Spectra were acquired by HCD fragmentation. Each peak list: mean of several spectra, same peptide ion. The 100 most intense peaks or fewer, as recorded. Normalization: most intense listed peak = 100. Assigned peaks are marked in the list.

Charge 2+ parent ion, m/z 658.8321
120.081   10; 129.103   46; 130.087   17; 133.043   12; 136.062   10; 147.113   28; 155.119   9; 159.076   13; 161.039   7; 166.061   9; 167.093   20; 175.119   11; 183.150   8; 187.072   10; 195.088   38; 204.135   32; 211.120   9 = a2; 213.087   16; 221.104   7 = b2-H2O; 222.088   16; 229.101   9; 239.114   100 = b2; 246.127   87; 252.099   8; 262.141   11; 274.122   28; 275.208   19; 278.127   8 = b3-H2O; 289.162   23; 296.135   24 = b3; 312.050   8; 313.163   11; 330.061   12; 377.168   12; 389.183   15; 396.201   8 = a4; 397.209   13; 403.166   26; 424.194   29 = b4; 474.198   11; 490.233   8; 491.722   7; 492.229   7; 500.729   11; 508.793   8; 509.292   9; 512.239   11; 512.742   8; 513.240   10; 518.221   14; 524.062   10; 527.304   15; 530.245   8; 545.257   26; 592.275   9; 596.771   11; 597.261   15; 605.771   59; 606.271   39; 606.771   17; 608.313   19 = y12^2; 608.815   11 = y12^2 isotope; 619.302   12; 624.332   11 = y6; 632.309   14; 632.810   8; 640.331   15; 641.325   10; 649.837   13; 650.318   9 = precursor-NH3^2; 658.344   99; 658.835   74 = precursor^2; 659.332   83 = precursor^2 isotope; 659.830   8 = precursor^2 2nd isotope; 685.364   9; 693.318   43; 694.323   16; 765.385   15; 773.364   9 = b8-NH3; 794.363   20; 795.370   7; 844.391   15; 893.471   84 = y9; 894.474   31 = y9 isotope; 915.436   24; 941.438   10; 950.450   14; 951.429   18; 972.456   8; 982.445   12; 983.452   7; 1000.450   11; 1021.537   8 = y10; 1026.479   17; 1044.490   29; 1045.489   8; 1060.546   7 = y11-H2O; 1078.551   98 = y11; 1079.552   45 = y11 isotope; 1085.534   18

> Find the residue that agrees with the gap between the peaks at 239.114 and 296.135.
The observed gap, 57.021, agrees with the residue mass of glycine (G), 57.021.

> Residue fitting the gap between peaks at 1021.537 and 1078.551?
The spacing of 57.014 matches glycine (G), whose residue mass is 57.021.

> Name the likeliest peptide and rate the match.
THGQPATPSTIGK + a sodium ion in place of a proton (+21.982 Da) (site open)
Confidence: confident, 99%
Also possible: none

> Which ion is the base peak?
You are looking at b2 at m/z 239.114, which corresponds to the first 2 residues (TH), charge 1+.

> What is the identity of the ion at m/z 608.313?
Peak m/z 608.313 -> y12^2: the last 12 residues (HGQPATPSTIGK), charge 2+.

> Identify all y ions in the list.
y6, y9, y10, y11 and y12.